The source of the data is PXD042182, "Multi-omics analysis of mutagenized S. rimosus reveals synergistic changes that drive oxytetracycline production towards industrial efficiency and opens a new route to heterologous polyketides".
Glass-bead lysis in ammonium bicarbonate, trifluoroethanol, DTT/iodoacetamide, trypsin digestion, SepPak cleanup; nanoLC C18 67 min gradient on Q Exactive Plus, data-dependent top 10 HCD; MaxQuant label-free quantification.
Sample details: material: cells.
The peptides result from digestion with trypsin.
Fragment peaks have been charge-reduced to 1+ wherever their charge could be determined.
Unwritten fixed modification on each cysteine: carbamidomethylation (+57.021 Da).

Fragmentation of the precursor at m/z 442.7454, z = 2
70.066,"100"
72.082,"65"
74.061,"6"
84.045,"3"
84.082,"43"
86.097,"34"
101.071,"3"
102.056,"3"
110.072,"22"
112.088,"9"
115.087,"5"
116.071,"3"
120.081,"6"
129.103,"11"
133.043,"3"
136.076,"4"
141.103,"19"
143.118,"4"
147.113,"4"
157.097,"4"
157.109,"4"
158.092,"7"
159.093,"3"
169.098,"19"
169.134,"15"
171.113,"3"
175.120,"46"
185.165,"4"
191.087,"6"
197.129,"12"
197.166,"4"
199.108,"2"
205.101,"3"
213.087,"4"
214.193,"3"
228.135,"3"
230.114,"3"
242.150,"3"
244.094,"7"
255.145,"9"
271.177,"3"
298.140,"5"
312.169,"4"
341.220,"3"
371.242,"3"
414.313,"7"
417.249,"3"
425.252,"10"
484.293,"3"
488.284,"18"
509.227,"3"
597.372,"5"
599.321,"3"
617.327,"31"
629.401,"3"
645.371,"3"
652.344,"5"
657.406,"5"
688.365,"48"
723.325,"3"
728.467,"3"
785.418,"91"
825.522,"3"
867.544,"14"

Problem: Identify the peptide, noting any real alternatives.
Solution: VPAEALER (firm)

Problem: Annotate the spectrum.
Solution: immonium P = 70.066, immonium V = 72.082, immonium E-H2O = 84.045, immonium L/I = 86.097, immonium E = 102.056, immonium R-NH3 = 112.088, int PA-CO = 141.103, y1-H2O = 157.109, y1-NH3 = 158.092, int PA = 169.098, a2 = 169.134, y1 = 175.120, b2 = 197.129, int PAE = 298.140, y3 = 417.249, y4 = 488.284, y5-H2O = 599.321, y5 = 617.327, y6 = 688.365, y7 = 785.418

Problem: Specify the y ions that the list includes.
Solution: y1, y3, y4, y5, y6 and y7.

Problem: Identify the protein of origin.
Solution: Histidinol dehydrogenase (hisD, A0ABY3Z8B6), residues 68 to 75.